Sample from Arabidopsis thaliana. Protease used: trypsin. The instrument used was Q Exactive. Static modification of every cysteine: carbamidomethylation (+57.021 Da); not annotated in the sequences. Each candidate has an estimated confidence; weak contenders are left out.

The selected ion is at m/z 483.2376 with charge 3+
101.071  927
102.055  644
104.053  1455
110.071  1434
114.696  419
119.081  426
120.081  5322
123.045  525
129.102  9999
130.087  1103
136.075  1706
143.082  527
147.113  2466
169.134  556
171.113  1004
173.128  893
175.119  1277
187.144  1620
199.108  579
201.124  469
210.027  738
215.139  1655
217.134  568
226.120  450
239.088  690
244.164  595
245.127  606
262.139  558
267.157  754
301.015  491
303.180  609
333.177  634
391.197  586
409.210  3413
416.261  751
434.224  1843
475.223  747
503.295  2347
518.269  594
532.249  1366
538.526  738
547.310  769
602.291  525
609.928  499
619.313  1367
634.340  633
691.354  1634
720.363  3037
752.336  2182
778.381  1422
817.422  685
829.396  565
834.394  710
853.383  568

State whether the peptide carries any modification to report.
No, nothing to report.

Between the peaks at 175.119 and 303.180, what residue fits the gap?
Peak-to-peak difference 128.061; matches glutamine (Q), residue mass 128.059.

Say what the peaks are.
503.295 is y4, 691.354 is y6, 104.053 is immonium M, 778.381 is y7, 175.119 is y1, 101.071 is immonium Q, 416.261 is y3, 634.340 is y5, 303.180 is y2, 226.120 is b2-H2O

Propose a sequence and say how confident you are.
KDPNQSSGMSIQR - confident

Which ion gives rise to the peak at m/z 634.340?
m/z 634.340, ion y5, the last 5 residues (MSIQR), charge 1+.

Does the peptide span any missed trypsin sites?
Missed cleavages: 1; C-terminal to K1.